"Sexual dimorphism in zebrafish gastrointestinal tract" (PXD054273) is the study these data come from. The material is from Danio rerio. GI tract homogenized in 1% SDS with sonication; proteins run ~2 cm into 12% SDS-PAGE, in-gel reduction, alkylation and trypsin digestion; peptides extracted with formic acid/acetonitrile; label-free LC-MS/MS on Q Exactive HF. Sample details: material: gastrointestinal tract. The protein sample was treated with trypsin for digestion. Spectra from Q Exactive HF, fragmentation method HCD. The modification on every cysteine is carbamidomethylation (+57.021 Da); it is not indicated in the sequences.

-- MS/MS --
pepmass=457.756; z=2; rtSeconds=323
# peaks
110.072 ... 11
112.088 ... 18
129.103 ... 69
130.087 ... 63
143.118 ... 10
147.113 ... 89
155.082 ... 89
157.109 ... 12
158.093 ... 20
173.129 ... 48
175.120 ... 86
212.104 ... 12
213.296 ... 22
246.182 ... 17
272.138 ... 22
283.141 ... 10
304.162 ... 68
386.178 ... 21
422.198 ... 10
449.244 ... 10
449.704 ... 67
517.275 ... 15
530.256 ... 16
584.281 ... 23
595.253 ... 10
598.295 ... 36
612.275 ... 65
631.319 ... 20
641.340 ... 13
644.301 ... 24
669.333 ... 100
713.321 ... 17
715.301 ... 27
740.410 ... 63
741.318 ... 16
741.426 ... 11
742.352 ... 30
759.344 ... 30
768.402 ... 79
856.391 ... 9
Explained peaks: 147.11: y1, 246.18: y2, 598.30: b5, 669.33: b6, 768.40: b7, 129.10: y1-18, 130.09: y1-17, 641.34: a6, 740.41: a7, 449.24: parent-17^2, 112.09: imm. R-17
ID: RPQSEAVK (0.90)
Calculated mass: 913.4981 Da
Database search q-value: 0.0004
Taxon: Danio rerio